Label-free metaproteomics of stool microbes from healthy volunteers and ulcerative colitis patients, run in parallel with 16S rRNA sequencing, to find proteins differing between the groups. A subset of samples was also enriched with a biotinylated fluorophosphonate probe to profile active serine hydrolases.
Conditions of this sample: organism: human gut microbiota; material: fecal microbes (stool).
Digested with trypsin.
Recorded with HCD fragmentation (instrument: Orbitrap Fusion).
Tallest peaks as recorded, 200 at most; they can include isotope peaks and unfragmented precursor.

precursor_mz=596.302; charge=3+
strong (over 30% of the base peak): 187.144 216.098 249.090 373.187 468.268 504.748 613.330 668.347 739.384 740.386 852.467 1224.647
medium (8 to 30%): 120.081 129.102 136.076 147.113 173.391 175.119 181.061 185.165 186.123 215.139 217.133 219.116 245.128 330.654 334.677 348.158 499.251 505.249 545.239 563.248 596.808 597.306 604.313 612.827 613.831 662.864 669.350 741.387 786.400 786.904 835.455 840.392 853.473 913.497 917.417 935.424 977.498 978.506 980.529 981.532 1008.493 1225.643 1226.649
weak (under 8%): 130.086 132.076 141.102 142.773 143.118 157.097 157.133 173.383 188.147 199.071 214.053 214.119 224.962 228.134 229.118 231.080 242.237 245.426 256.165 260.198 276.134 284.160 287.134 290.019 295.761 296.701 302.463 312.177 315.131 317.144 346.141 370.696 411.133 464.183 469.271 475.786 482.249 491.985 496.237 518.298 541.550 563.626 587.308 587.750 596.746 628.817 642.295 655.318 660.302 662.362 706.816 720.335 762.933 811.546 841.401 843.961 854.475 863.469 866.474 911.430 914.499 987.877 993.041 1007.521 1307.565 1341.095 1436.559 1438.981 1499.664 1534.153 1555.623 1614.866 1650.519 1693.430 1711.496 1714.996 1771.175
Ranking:
* SQTM(+15.99)VPFQIAAEGVHR (0.99)
Elemental formula: C77H123N23O24S
Intensity explained: 56%
Cleavages seen: 12 of 15
Fragment ions:
y1 +R	175.119
y2 +H	312.177
y4 +GV	468.268
y6 +AE	668.347
y6^2	334.677
y7 +A	739.384
y8 +I	852.467
y9 +Q	980.529
y11 +PF	1224.647
y11^2	612.827
y12^2 +V	662.362
y14^2 +TM(+15.99)	786.400
b2 +SQ	216.098
b3 +T	317.144
b4 +M(+15.99)	464.183
b5 +V	563.248
b6 +P	660.302
b8 +FQ	935.424
y9-17^2	482.249
y11-17^2	604.313
b2-17	199.071
b5-64	499.251
b5-18	545.239
b6-18	642.295
b8-18	917.417
GV-28 internal	129.102
GV internal	157.097
PF-28 internal	217.133
TM(+15.99)-18 internal	231.080
PF internal	245.128
TM(+15.99) internal	249.090
IAA internal	256.165
FQ internal	276.134
TM(+15.99)V internal	348.158
PFQ internal	373.187
imm F	120.081
y4+i	469.271
y11^2+i	613.330
y11^2+2i	613.831
y12^2+i	662.864
y6+i	669.350
y7+i	740.386
y7+2i	741.387
y14^2+i	786.904
y8+i	853.473
y8+2i	854.475
y9+i	981.532
y11+i	1225.643
y11+2i	1226.649